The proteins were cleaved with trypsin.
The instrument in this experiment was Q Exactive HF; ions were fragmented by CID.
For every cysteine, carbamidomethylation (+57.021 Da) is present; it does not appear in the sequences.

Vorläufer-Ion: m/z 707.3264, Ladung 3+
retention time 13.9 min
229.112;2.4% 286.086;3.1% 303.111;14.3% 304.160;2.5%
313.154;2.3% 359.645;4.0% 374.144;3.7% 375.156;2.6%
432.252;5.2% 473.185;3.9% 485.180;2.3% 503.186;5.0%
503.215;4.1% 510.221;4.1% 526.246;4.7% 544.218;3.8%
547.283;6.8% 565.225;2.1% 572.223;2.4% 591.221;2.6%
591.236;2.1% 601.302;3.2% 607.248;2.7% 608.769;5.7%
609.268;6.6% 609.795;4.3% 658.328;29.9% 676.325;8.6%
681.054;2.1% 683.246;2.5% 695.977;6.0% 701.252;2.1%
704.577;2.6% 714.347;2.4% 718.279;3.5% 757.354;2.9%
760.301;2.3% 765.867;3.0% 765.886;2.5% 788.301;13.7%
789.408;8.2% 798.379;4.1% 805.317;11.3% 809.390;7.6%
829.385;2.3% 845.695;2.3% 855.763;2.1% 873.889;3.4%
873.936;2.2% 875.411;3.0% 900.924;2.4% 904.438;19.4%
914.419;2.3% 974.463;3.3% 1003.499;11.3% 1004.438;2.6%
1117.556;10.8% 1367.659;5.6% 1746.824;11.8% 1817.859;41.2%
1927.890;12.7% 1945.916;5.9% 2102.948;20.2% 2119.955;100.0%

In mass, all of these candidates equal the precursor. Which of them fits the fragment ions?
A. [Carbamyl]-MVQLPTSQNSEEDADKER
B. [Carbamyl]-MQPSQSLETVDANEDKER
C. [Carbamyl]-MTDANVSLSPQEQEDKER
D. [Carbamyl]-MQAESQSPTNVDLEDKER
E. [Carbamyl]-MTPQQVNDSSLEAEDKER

Answer: D

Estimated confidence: 85%
Fragment ions:
ion	m/z
b2-NH3	286.086
b2	303.111
y2	304.160
b3	374.144
y3	432.252
int(DLED)	473.185
b4-H2O	485.180
b4	503.186
y4	547.283
b5-H2O	572.223
y10++	609.795
y11++	658.328
y5	676.325
b6-NH3	701.252
b6	718.279
y13-NH3++	757.354
y13++	765.867
b7-NH3	788.301
y6	789.408
b7	805.317
y14++	809.390
y16-NH3++	900.924
y7	904.438
y8	1003.499
y9	1117.556
y15	1746.824
y16	1817.859
y17-H2O	1927.890
y17	1945.916
p	2119.955